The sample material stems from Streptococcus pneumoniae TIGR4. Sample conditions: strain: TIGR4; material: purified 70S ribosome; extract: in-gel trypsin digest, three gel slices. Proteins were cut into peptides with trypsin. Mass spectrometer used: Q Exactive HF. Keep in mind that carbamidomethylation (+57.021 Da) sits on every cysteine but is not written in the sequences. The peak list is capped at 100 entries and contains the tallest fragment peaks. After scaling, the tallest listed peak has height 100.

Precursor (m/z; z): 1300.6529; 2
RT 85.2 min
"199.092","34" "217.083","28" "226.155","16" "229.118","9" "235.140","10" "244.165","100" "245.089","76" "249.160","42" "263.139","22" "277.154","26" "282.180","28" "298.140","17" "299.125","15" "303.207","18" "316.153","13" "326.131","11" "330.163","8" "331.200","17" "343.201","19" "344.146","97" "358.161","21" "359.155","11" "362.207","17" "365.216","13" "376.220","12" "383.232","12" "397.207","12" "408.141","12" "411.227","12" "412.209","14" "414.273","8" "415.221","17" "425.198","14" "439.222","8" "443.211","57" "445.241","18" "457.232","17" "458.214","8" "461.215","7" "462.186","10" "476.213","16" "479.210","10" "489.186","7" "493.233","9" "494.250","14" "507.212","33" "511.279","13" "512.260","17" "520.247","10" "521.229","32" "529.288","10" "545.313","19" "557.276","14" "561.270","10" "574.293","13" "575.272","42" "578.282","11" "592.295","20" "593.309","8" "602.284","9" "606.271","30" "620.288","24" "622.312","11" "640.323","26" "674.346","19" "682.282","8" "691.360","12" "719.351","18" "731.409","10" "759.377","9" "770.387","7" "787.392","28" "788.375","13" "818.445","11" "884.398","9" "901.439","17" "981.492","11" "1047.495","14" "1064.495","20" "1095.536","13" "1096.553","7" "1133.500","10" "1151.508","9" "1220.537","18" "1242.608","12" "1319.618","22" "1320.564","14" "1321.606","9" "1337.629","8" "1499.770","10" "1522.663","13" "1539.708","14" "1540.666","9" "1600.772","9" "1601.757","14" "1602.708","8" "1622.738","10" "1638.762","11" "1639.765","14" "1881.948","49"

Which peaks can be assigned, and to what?
226.155 y2-H2O, 244.165 y2, 249.160 a2, 277.154 b2, 282.180 int(PAL), 326.131 int(N[+0.9840]EV-H2O), 344.146 int(N[+0.9840]EV), 358.161 int(LN[+0.9840]E), 359.155 int(TEQ), 414.273 y4, 415.221 int(ALTE), 443.211 int(N[+0.9840]EVV), 457.232 int(LN[+0.9840]EV), 521.229 b4, 545.313 y5, 592.295 a5, 602.284 b5-H2O, 620.288 b5, 691.360 a6, 719.351 b6, 731.409 y7, 818.445 y8, 981.492 y9, 1095.536 y10, 1096.553 y20-NH3 2+, 1242.608 y11, 1600.772 y14, 1601.757 b14-H2O, 1881.948 y17

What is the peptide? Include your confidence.
YLN[+0.9840]EVVPALTEQFNYSSVMAVPK - fairly confident

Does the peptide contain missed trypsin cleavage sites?
It has none.

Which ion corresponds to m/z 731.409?
m/z 731.409 is due to y7, that is, the last 7 residues (SVMAVPK), charge 1+.

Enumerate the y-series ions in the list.
y2, y4, y5, y7, y8, y9, y10, y11, y14 and y17.

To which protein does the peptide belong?
Large ribosomal subunit protein uL5 (rplE, Q97SV1), residues 9 to 31.